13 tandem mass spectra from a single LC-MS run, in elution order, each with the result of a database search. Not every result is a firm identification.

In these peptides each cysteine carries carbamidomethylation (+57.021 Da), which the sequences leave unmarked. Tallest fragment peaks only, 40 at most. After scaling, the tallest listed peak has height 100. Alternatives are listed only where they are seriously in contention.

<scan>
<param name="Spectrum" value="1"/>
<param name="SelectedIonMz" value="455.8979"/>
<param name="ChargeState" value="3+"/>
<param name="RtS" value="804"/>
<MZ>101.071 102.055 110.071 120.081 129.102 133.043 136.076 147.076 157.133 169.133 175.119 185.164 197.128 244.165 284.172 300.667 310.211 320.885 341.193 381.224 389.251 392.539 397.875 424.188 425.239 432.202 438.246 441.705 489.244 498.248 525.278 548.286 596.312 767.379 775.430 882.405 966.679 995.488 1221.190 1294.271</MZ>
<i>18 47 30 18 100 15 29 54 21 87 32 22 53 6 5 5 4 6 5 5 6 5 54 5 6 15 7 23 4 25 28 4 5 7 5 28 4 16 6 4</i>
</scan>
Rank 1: SSPVLN(+0.98)GGQSGPHK (99%)
Marked peaks: 101.071 immonium Q, 110.071 immonium H, 129.102 y1-H2O, 147.076 a2, 284.172 y2, 310.211 int PVL, 381.224 y3, 397.875 y12^3+, 425.239 int PVLN(+0.98), 438.246 y4, 441.705 y9^2+, 489.244 y10-H2O^2+, 498.248 y10^2+, 525.278 y5, 596.312 y12^2+, 767.379 y8, 882.405 y9, 995.488 y10

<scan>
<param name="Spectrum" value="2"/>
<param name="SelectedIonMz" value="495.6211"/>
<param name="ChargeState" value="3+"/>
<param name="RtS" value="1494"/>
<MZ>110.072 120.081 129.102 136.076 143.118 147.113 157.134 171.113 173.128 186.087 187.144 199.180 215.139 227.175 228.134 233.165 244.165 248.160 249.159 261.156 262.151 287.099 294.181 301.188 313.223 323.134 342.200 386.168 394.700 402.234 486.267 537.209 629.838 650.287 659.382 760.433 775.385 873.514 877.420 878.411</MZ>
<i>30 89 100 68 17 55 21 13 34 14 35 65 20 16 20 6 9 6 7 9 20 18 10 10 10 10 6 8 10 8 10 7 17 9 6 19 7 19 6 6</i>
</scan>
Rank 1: IIN(+0.98)GNVLTGRPTTK (90%); or IINGN(+0.98)VLTGRPTTK (5%)
The fragments leave the site open.
Marked peaks (top candidate): 129.102 y1-H2O, 147.113 y1, 199.180 a2, 227.175 b2, 248.160 y2, 287.099 int N(+0.98)GN, 342.200 b3, 386.168 int N(+0.98)GNV, 629.838 y12^2+, 659.382 y6, 760.433 y7, 873.514 y8

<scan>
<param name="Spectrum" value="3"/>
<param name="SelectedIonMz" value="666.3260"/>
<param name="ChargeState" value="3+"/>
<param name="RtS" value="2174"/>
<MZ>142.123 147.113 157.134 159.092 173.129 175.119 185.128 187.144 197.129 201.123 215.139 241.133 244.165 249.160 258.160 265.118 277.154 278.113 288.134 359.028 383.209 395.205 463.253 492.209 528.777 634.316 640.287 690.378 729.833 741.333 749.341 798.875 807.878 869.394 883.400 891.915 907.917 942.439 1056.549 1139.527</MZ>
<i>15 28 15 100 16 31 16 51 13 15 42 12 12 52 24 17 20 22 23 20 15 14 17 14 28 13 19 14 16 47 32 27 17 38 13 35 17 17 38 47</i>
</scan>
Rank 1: VNWVDDKGNVQTNM(+15.99)GFR with an M+1 precursor (85%); or VN(+0.98)WVDDKGNVQTNM(+15.99)GFR (5%)
The extra dalton could be deamidation or an isotope peak.
Marked peaks (top candidate): 159.092 immonium W, 175.119 y1, 634.316 y11^2+, 640.287 y5, 741.333 y6, 749.341 y13^2+, 798.875 y14^2+, 869.394 y7, 883.400 y15-NH3^2+, 891.915 y15^2+, 1139.527 y10

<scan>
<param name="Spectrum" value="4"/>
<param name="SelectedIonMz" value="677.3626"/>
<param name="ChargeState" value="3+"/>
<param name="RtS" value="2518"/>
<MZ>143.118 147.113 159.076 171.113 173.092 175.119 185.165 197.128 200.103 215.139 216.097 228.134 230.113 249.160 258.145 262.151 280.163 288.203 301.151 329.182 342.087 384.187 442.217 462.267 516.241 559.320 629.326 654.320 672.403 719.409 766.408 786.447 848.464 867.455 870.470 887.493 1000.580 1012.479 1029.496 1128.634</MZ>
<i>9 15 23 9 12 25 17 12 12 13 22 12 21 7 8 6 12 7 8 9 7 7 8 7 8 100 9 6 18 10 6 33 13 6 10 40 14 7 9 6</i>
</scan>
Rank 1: TGAATNINSAQITNLPTVSR with an M+1 precursor (99%)
Marked peaks: 159.076 b2, 173.092 int AT, 175.119 y1, 197.128 int IT-H2O, 200.103 int AQ, 215.139 int IT, 216.097 int TN, 228.134 int NI, 230.113 b3, 262.151 y2, 280.163 y5^2+, 301.151 b4, 329.182 int TNI, 384.187 b5-H2O, 462.267 y4, 516.241 b6, 559.320 y5, 629.326 b7, 672.403 y6, 786.447 y7, 870.470 y8-NH3, 887.493 y8, 1000.580 y9, 1029.496 b11, 1128.634 y10

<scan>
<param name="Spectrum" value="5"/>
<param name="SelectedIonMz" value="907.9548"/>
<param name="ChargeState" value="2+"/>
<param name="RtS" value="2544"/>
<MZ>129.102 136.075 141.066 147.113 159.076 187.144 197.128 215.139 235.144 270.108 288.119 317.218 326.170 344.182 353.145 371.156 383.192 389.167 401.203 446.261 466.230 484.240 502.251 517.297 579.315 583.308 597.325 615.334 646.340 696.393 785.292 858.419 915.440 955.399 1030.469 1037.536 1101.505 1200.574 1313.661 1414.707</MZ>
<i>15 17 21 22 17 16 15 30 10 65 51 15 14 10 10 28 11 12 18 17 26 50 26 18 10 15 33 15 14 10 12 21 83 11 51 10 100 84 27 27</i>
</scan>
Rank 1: KDPEIANFLNEM(+15.99)FTK with an M+2 precursor (50%)
Marked peaks: 129.102 y1-H2O, 147.113 y1, 583.308 b5, 915.440 b8

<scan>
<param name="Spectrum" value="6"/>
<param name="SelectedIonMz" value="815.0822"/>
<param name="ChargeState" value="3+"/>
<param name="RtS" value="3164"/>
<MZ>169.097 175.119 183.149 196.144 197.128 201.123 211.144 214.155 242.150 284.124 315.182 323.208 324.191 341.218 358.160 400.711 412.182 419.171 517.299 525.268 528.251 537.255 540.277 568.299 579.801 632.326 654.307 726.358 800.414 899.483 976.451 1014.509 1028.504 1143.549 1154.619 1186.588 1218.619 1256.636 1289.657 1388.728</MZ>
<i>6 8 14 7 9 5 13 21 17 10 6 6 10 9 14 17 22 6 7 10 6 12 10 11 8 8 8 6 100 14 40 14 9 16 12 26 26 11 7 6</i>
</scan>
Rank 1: YSWKPEGGAPIIEDVPADQLEK with an M+1 precursor (90%)
Marked peaks: 169.097 int AP, 183.149 int PI-CO, 197.128 int VP, 211.144 int PI, 214.155 int QL-CO, 242.150 int QL, 284.124 int PEG, 315.182 int WK, 358.160 int IED, 400.711 y7^2+, 412.182 int PADQ, 419.171 b3-H2O, 517.299 y4, 525.268 int PADQL, 528.251 b10-H2O^2+, 537.255 b10^2+, 568.299 int PIIED, 632.326 y5, 654.307 int PADQLE, 800.414 y7, 899.483 y8, 976.451 b9, 1014.509 y9, 1143.549 y10, 1186.588 b11, 1256.636 y11

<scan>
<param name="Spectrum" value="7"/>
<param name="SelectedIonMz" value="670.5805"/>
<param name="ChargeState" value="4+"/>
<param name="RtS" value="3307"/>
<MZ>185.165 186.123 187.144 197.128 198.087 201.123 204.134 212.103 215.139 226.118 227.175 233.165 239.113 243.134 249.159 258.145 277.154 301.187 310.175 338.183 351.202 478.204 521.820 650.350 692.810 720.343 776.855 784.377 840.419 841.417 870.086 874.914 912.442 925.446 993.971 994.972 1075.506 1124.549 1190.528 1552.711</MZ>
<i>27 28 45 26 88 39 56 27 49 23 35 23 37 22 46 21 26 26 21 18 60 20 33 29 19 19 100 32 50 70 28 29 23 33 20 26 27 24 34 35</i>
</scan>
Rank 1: ASGLYTVHTPVPAGHDYFDEGLFGK with an M+1 precursor (90%)
Marked peaks: 186.123 y2-H2O, 198.087 b3-H2O, 204.134 y2, 226.118 int PAG, 258.145 int SGL, 338.183 int TVH, 351.202 y3, 478.204 int PAGHD, 650.350 y6, 692.810 y12^2+, 776.855 y14^2+, 874.914 y16^2+, 912.442 y8, 925.446 y17^2+, 993.971 y18^2+, 1075.506 y9, 1190.528 y10, 1552.711 y14

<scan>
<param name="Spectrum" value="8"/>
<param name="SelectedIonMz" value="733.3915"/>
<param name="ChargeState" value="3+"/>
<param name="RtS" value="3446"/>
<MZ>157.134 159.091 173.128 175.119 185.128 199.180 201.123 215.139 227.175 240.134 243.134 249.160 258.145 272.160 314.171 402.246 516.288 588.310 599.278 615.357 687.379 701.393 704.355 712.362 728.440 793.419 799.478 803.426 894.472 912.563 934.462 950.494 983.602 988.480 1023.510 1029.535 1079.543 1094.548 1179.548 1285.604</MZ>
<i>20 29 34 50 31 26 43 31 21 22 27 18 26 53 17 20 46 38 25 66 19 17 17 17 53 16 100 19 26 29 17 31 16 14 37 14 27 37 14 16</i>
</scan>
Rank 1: AEAQAQLGQTSEAIALVNQVR with an M+1 precursor (99%)
Marked peaks: 175.119 y1, 314.171 int EAI, 402.246 y3, 516.288 y4, 599.278 b6, 615.357 y5, 712.362 b7, 728.440 y6, 799.478 y7, 912.563 y8, 983.602 y9, 1285.604 b13

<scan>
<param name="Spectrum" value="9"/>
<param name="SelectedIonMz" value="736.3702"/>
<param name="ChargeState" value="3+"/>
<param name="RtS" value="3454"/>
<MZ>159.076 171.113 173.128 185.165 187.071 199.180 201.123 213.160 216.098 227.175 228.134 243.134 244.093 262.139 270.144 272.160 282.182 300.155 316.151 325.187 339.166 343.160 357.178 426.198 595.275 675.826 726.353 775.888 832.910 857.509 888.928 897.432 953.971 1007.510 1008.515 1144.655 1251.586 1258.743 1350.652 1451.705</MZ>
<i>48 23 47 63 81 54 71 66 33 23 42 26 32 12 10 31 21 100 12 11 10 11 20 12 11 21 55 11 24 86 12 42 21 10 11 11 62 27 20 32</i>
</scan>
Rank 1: DALLENVTVDENGKIDFADK with an M+1 precursor (99%)
Marked peaks: 159.076 a2, 173.128 int VT-CO, 187.071 b2, 199.180 int LL-CO, 201.123 int VT, 216.098 int EN-CO, 227.175 int LL, 243.134 int LE, 244.093 int EN, 262.139 y2, 272.160 a3, 300.155 b3, 316.151 y3-NH3, 339.166 int LEN-H2O, 343.160 int ENV, 357.178 int LEN, 595.275 y5, 675.826 y12^2+, 726.353 y13^2+, 775.888 y14^2+, 832.910 y15^2+, 897.432 y16^2+, 953.971 y17^2+, 1007.510 y9, 1008.515 y9 13C, 1251.586 y11, 1350.652 y12, 1451.705 y13

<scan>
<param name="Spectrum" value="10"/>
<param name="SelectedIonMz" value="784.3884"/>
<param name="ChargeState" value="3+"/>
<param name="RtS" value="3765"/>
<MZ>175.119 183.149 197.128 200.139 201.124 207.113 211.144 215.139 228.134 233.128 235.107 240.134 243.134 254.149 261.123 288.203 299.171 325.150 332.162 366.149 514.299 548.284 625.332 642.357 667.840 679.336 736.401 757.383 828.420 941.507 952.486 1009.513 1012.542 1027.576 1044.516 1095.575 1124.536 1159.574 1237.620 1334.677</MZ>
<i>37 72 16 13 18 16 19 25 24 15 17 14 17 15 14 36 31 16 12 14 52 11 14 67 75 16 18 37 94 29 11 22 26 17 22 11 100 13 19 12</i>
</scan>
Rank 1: ALNPYTQNAAFM(+15.99)ALADQPEIR with an M+1 precursor (98%)
Marked peaks: 175.119 y1, 200.139 int LN-CO, 215.139 int EI-CO, 228.134 int LN, 233.128 int PY-CO, 243.134 int EI, 261.123 int PY, 288.203 y2, 299.171 b3, 332.162 int M(+15.99)AL, 366.149 int AFM(+15.99), 514.299 y4, 625.332 y5-NH3, 642.357 y5, 757.383 y6, 828.420 y7, 941.507 y8, 1012.542 y9, 1044.516 b10, 1095.575 y10-CH4SO, 1159.574 y10

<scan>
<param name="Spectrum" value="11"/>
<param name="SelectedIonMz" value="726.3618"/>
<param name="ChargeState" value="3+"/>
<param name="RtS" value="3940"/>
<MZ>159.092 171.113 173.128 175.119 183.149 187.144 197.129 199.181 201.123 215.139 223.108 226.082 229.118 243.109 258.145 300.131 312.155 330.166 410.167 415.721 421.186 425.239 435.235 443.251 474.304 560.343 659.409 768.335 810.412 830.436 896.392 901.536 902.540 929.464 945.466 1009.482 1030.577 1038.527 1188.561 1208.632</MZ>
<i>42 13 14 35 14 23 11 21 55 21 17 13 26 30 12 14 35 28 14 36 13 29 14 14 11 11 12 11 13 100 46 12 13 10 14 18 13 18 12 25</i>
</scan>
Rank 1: ETN(+0.98)TVSVIAAGWDPGSDSIVR with an M+2 precursor (75%); or ETNTVSVIAAGWDPGSDSIVR with an M+3 precursor (15%)
The extra dalton could be deamidation or an isotope peak.
Marked peaks (top candidate): 159.092 immonium W, 175.119 y1, 415.721 y8^2+, 474.304 y4, 830.436 y8, 945.466 y9, 1188.561 y11

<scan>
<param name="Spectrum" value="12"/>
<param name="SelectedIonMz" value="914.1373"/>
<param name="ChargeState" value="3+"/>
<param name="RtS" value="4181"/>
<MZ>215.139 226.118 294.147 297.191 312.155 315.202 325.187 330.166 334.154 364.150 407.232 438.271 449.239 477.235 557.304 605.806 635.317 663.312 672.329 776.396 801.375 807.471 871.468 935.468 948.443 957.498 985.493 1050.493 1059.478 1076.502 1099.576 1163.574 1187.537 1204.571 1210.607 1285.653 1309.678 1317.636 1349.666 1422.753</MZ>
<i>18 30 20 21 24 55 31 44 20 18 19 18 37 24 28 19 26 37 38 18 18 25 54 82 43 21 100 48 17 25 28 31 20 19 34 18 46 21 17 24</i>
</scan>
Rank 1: AAEELRDSIPGAVILQQFEN(+0.98)GANPAK with an M+1 precursor (85%)
Marked peaks: 226.118 int PGA, 297.191 y3-H2O, 315.202 y3, 325.187 int PGAV, 438.271 int PGAVI, 557.304 y6, 605.806 b12^2+, 672.329 y7, 801.375 y8, 948.443 y9, 957.498 a9, 985.493 b9, 1059.478 y10-NH3, 1076.502 y10, 1187.537 y11-NH3, 1204.571 y11, 1210.607 b12, 1309.678 b13, 1317.636 y12, 1422.753 b14

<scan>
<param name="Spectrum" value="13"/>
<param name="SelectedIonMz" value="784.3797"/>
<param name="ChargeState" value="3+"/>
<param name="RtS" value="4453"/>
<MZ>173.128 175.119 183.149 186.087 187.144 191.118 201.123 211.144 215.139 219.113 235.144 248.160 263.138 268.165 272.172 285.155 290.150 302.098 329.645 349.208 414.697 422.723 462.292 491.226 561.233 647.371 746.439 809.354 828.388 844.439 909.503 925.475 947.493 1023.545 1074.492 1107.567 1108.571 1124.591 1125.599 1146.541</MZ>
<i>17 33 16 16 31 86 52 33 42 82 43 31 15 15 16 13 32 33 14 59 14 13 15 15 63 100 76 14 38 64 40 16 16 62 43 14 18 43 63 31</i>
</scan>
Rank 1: AFANSATYADDVTNYVNALTTK with an M+1 precursor (98%)
Marked peaks: 173.128 int VT-CO, 186.087 int AN, 187.144 int LT-CO, 191.118 a2, 201.123 int VT, 215.139 int LT, 219.113 b2, 235.144 int YV-CO, 248.160 y2, 263.138 int YV, 285.155 int VNA, 290.150 b3, 302.098 int ADD, 349.208 y3, 462.292 y4, 491.226 b5, 647.371 y6, 746.439 y7, 909.503 y8, 1023.545 y9, 1107.567 y10-NH3, 1108.571 y10-NH3 13C, 1124.591 y10, 1125.599 y10 13C

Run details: Enzymatic digestion was performed using trypsin. The measurements were made on Q Exactive HF.